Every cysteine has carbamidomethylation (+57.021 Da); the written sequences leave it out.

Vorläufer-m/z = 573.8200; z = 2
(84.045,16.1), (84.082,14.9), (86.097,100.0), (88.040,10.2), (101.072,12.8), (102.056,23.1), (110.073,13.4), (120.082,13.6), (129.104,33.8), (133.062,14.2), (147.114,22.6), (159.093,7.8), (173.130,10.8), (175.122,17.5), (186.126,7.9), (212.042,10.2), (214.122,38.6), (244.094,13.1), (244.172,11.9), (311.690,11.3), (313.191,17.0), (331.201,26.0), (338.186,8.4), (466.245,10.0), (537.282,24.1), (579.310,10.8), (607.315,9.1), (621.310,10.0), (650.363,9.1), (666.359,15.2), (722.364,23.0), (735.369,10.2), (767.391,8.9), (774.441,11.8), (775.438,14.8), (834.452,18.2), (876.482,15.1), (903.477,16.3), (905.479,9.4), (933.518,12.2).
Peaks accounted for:
| m/z | ion |
|---|---|
| 147.114 | y1 |
| 331.201 | y3 |
| 607.315 | y5 |
| 735.369 | y6 |
| 834.452 | y7 |
| 933.518 | y8 |
| 214.122 | b2 |
| 313.191 | b3 |
| 129.104 | y1-H2O |
| 186.126 | a2 |
| 84.045 | E-H2O immonium |
| 84.082 | K-NH3 immonium |
| 101.072 | Q immonium |
| 102.056 | E immonium |
| 120.082 | F immonium |
Proposed sequence: VNVVQFEPSK
Certainty: 99%
Formula: C52H83N13O16; Calculated monoisotopic mass: 1145.6081 Da; Error: +15.1 ppm; Share of listed intensity explained: 40%; Bond coverage: 6 of 9; Species: Homo sapiens; Peptide ends: one end was not made by the enzyme; Stretches of unproven order: V1-N2, F6-E7, P8-S9

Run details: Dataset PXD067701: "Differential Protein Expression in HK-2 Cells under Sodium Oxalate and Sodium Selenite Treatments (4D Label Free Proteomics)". Organism of origin: Homo sapiens. Conditions of this sample: strain: HK-2; material: cells. Protease for the digest: trypsin. Precursors were fragmented using HCD; instrument: Q Exactive.